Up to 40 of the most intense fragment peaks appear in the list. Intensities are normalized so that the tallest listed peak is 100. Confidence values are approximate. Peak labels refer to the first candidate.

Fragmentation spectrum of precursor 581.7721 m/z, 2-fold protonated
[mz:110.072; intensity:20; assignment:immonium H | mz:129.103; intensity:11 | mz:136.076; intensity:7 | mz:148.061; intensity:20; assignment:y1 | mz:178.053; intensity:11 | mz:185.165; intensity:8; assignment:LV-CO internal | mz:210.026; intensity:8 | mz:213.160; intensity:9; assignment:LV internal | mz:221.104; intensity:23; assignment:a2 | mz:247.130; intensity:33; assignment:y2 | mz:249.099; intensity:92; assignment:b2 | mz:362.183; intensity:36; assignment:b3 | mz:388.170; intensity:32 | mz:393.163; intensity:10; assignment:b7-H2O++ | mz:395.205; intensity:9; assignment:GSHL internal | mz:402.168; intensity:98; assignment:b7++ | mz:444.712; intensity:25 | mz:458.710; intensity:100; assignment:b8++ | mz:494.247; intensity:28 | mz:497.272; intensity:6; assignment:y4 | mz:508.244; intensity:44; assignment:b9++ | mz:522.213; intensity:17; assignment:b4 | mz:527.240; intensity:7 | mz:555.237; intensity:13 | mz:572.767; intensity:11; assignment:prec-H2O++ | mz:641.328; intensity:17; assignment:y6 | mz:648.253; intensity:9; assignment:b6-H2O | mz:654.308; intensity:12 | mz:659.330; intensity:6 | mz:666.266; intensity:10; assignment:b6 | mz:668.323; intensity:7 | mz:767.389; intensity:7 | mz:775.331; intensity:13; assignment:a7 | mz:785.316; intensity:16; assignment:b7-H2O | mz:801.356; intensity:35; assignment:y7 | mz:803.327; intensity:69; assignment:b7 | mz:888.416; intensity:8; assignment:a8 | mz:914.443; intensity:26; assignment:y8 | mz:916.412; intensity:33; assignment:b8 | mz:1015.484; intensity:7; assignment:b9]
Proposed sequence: [Gln->pyro-Glu]-QHLC[Carbamidomethyl]GSHLVE
Confidence: firm, 99%
PTMs: cyclisation to pyroglutamate on the N-terminus and carbamidomethylation on C4; Chemical formula: C49H75N15O16S; Theoretical neutral mass: 1161.5237 Da; Mass error: +5.1 ppm; Explained intensity: 82%; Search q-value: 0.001; Neutral mass: 1161.530 Da; Residues whose order the peaks leave open: Q1-H2, G5-S6

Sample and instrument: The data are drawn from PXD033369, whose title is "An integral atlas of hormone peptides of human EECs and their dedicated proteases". The sample was taken from Homo sapiens. Human ileum-derived organoids with doxycycline-inducible NEUROG3 were differentiated into enteroendocrine cells to study prohormone processing. CRISPR-Cas9 knockouts of hormone-processing proteases (PCSK1, PCSK2, PCSK1/PCSK2, CPE, CPB1 and others) were compared with parental and wild-type sibling clones by peptidomics of intracellular lysates and stimulated secretomes, in technical triplicates. Sample conditions: genotype: wild type. No protease step here; the peptides were measured undigested. Instrument: Orbitrap Exploris 480.